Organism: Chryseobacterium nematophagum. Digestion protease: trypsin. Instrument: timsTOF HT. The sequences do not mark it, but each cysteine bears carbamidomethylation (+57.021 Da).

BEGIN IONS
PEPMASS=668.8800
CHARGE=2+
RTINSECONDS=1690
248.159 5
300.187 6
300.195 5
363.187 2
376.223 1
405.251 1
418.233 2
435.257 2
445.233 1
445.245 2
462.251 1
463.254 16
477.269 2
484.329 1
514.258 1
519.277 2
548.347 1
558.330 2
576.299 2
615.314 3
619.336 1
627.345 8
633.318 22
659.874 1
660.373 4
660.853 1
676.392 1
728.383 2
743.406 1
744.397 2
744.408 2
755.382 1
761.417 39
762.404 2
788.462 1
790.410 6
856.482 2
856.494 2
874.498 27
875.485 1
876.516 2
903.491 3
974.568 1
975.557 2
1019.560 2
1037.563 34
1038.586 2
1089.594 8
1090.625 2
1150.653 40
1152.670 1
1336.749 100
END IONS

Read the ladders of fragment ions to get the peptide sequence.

For precursor m/z 668.8800 and charge 2+: neutral mass 1335.745 Da.

y series, read from the C-terminus, beginning at water plus a proton (19.018):
y2 248.159: +229.141 = a gap, perhaps K + T
y3 363.187: +115.028 = D
y4 462.251: +99.064 = V
y5 576.299: +114.048 = N
y6 633.318: +57.019 = G
y7 761.417: +128.099 = K
y8 874.498: +113.081 = L/I
y9 1037.563: +163.065 = Y
y10 1150.653: +113.090 = L/I
From the last y ion to the intact peptide (MH+): 186.10 = a gap, perhaps S + V

b ladder from the N-terminus, baseline proton = 1.007:
b 300.195: +299.188 = an unread stretch
b 463.254: +163.059 = Y
b 875.485: +412.231 = an unread stretch
b 974.568: +99.083 = V
b 1089.594: +115.026 = D
Spacing between the final b ion and MH+ minus water: 229.15 = a gap, perhaps K + T

These steps get as far as [186.10]LYLKGNVD[229.141], leaving the gaps open. Each L may be isoleucine.

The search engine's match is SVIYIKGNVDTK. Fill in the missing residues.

186.10 Da is SV, whose residues add up to 186.100.
229.141 Da is TK, whose residues add up to 229.143.
The peptide's calculated mass is 1335.740 Da.

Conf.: firm, 99%
Matched peaks:
248.16 → y2
300.20 → b3
363.19 → y3
376.22 → internal VIY
405.25 → internal YIK
435.26 → a4
445.23 → y4-17
445.25 → b4-18
462.25 → y4
463.25 → b4
519.28 → y9(2+)
558.33 → b5-18
576.30 → y5
615.31 → y6-18
633.32 → y6
659.87 → prec-18(2+)
660.37 → prec-17(2+)
743.41 → y7-18
744.40 → y7-17
761.42 → y7
856.49 → y8-18
874.50 → y8
875.49 → b8
974.57 → b9
1019.56 → y9-18
1037.56 → y9
1089.59 → b10
1150.65 → y10
1336.75 → prec